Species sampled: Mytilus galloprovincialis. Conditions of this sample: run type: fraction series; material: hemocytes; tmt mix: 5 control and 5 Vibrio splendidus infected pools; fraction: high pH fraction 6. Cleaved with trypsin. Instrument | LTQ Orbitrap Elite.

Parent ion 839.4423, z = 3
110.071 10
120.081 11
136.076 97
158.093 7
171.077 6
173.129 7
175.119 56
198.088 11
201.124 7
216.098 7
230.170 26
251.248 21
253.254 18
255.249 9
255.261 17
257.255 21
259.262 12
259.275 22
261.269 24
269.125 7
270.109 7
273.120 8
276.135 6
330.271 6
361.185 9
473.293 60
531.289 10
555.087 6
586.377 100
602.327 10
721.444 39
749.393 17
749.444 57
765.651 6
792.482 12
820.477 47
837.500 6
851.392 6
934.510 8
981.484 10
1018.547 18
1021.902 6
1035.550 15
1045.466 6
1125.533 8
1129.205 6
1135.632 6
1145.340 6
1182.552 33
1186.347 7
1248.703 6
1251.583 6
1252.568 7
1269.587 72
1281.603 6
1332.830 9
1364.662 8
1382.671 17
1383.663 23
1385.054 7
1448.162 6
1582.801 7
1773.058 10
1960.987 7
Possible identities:
  (+229.16)-KDLYANTVLSGGSTMFAGIADR - 0.65
  K(+229.16)DLYANTVLSGGSTMFAGIADR - 0.35
Too few site-determining ions to place the modification firmly.
From protein: Actin beta/gamma 1 (MGAL_10B046341, A0A8B6ERS1) | Location: 292-313
Labelled peaks (top candidate): b3 at 586.377; Y immonium at 136.076; y13 at 1269.587; b2 at 473.293; b4 at 749.444; y1 at 175.119; b5 at 820.477; a4 at 721.444; y12 at 1182.552; intact tag at 230.170; y14 M+1 at 1383.663; b7-NH3 at 1018.547; y7 at 749.393; y14 at 1382.671; a5 at 792.482; internal-NT-H2O at 198.088; F immonium at 120.081; y9 at 981.484; y5 at 531.289; y6 at 602.327; y3 at 361.185; b6 at 934.510; y14-H2O at 1364.662; y11 at 1125.533; y2-NH3 at 273.120; y1-NH3 at 158.093; y16 at 1582.801; internal-TV at 201.124; internal-TV-CO at 173.129; internal-NT at 216.098; y13-NH3 at 1252.568; a1 at 330.271; y13-H2O at 1251.583; internal-FAG at 276.135